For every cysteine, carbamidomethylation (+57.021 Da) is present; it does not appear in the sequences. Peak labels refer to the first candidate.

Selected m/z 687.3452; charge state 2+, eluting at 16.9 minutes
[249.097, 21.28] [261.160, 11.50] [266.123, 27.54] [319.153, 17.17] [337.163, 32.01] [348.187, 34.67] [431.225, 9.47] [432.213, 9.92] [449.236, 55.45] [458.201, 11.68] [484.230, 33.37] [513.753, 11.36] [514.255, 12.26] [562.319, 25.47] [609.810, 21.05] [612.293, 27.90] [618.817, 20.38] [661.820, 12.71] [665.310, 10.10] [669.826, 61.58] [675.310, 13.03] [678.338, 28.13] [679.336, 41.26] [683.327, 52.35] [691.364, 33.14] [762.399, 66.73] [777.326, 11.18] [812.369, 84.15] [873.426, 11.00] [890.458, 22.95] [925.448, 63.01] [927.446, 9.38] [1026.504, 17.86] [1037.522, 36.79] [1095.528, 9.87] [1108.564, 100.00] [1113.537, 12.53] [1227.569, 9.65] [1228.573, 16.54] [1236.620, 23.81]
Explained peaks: {"261.160": "y2+", "348.187": "y3+", "449.236": "y4+", "562.319": "y5+", "691.364": "y6+", "762.399": "y7+", "890.458": "y8+", "1037.522": "y9+", "1108.564": "y10+", "1236.620": "y11+", "618.817": "y11++", "266.123": "b2+", "337.163": "b3+", "484.230": "b4+", "612.293": "b5+", "683.327": "b6+", "812.369": "b7+", "925.448": "b8+", "1026.504": "b9+", "513.753": "b9++", "1113.537": "b10+", "1227.569": "b11+", "431.225": "y4-H2O+", "432.213": "y4-NH3+", "873.426": "y8-NH3+", "609.810": "y11-H2O++", "249.097": "b2-NH3+", "319.153": "b3-H2O+", "665.310": "b6-H2O+", "1095.528": "b10-H2O+", "678.338": "precursor-H2O++", "514.255": "b9++ isotope"}
Assignment: HQAFQAEITSNK
How sure: almost certain
Chemical formula: C59H92N18O20; Precursor error: +1.7 ppm; Matched intensity: 84%; Backbone bonds with an ion: 11 of 11; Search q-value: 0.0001

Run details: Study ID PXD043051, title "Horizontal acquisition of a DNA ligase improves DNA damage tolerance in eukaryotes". In terms of species, the sample is from Adineta vaga. Conditions of this sample: material: whole animal soluble protein extract. Proteins were subjected to digestion with trypsin. MS instrument: timsTOF Pro.